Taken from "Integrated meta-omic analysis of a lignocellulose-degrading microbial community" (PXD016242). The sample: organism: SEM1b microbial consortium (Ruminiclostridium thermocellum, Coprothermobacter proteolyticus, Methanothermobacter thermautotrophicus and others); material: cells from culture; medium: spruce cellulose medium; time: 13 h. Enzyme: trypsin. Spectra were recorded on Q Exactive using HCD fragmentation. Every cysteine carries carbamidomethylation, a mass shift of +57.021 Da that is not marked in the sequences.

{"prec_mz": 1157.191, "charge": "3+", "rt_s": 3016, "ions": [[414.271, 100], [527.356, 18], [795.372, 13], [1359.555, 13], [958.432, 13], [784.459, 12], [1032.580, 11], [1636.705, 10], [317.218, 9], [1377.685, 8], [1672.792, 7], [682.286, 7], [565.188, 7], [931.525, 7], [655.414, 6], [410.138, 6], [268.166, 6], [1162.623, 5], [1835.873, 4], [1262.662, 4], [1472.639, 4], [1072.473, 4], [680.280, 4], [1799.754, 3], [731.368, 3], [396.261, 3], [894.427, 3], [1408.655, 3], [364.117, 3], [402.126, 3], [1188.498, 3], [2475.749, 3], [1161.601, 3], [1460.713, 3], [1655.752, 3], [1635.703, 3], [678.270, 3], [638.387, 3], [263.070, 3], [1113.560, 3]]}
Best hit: KDM(ox)QYLYNDGDLYYFM(ox)DTETFEQLPLGK, near certain
PTMs: oxidation on M3 and oxidation on M16; Chemical formula: C157H225N33O52S2; Calculated mass: 3468.5418 Da; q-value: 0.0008; Protein: Elongation factor P (efp, A3DDQ3); Position in protein: 68-95; Residues the ladder does not order: K1-Y5, D9-D11, Y14-M16, T18-E19, L26-K28
Fragment assignments: 317.218: y3, 414.271: y4, 527.356: y5, 655.414: y6, 784.459: y7, 931.525: y8, 1032.580: y9, 1262.662: y11, 1377.685: y12, 682.286: b5, 795.372: b6, 958.432: b7, 1072.473: b8, 1359.555: b11, 680.280: b11^2+, 1472.639: b12, 1635.703: b13, 396.261: y4-18, 638.387: y6-17, 731.368: b6-64, 263.070: DM(ox) internal, 268.166: PLG internal, 364.117: M(ox)DT internal, 402.126: NDGD internal, 410.138: FM(ox)D internal